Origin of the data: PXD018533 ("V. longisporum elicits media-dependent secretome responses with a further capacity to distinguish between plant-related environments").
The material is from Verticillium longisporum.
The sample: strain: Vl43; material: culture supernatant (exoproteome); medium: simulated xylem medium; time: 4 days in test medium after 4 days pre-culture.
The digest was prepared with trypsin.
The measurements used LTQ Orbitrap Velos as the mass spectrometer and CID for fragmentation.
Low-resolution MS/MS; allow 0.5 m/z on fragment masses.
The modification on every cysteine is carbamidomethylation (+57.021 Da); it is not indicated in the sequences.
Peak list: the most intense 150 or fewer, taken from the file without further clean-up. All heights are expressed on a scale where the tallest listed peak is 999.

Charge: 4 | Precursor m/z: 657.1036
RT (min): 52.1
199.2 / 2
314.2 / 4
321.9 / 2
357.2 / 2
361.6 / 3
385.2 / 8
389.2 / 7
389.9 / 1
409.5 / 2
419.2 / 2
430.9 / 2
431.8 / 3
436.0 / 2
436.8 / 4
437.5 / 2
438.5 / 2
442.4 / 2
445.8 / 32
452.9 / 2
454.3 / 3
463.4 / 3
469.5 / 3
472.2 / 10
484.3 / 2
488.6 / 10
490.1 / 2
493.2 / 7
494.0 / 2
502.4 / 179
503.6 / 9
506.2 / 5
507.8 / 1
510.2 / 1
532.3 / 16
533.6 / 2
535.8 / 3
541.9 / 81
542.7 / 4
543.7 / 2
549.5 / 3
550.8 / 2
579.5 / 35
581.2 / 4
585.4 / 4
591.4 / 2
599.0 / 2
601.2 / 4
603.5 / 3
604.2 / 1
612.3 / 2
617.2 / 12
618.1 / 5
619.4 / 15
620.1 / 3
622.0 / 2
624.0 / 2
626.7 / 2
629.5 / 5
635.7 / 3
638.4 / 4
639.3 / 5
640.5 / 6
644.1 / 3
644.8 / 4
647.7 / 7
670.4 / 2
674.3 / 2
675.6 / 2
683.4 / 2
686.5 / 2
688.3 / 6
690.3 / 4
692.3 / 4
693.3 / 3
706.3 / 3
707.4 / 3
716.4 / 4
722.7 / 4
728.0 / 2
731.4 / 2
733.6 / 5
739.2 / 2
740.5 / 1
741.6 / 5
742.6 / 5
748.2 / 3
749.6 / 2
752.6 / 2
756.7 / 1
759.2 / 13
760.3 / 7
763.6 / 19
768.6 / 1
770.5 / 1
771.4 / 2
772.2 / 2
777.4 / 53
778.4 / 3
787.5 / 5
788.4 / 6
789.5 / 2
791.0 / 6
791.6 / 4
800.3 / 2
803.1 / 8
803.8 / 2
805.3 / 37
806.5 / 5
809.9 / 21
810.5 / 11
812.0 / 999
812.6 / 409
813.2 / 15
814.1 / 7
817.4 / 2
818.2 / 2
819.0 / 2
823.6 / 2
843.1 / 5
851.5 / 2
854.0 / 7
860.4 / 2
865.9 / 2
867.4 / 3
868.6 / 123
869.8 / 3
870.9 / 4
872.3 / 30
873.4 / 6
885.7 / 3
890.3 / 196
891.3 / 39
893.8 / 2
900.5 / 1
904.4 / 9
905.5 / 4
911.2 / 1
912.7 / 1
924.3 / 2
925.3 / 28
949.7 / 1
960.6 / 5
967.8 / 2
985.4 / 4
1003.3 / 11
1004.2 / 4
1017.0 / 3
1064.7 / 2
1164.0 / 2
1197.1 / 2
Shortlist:
1) VVDASSFALLPPGHPQSTVYVLAEK (0.90)
Modified residues: none
Calculated monoisotopic mass: 2624.3850 Da
Error: +0.1 ppm
Share of listed intensity explained: 65%
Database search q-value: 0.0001
Ion assignments:
445.8,b9²⁺
502.4,b10²⁺
541.9,y15³⁺
579.5,y16³⁺
777.4,b8
778.4,b8 iso1
809.9,y23³⁺
812.0,y15²⁺
868.6,y16²⁺
872.3,b9-H2O
873.4,b9-H2O iso1
890.3,b9
891.3,b9 iso1
925.3,y17²⁺